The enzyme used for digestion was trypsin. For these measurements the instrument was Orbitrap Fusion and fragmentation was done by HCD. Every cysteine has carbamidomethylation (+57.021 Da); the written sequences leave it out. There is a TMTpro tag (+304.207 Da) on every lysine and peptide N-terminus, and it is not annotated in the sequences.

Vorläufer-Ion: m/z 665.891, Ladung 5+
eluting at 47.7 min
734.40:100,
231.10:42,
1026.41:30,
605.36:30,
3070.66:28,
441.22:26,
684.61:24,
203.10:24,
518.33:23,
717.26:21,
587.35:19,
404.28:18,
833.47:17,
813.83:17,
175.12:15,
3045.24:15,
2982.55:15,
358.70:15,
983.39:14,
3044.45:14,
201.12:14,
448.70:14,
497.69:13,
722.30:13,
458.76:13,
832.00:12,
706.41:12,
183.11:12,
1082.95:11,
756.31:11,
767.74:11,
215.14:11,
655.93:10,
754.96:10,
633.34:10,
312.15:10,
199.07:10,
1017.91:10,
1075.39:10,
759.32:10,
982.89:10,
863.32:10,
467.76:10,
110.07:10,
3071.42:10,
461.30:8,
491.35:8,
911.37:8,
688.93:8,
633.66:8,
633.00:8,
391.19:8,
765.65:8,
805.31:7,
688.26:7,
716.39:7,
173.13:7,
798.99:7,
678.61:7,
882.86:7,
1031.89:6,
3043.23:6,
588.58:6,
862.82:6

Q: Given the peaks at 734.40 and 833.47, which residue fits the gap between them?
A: The spacing comes out at 99.07. That corresponds to valine (V), residue mass 99.07.

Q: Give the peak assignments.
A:
* 175.12 = y1
* 441.22 = y3
* 497.69 = y7^2+
* 862.82 = y13^2+
* 1031.89 = y17^2+
* 688.26 = y17^3+
* 1075.39 = y18^2+
* 717.26 = y18^3+
* 754.96 = y19^3+
* 404.28 = b1
* 461.30 = b2
* 518.33 = b3
* 605.36 = b4
* 734.40 = b5
* 833.47 = b6
* 391.19 = y6-H3PO4^2+
* 448.70 = y7-H3PO4^2+
* 756.31 = y12-H3PO4^2+
* 813.83 = y13-H3PO4^2+
* 982.89 = y17-H3PO4^2+
* 1026.41 = y18-H3PO4^2+
* 1082.95 = y19-H3PO4^2+
* 587.35 = b4-H2O
* 716.39 = b5-H2O
* 706.41 = a5
* 173.13 = internal VT-CO
* 183.11 = internal VT-H2O
* 201.12 = internal VT
* 203.10 = internal TE-CO
* 231.10 = internal TE
* 110.07 = immonium H
* 863.32 = y13^2+ isotope
* 983.39 = y17-H3PO4^2+ isotope

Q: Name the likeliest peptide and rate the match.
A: VGGSEVTELSGSGHDSSYYDDRS[+79.9663]DHER
Confidence: 0.99
Next best: none

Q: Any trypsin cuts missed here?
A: 1, after R22.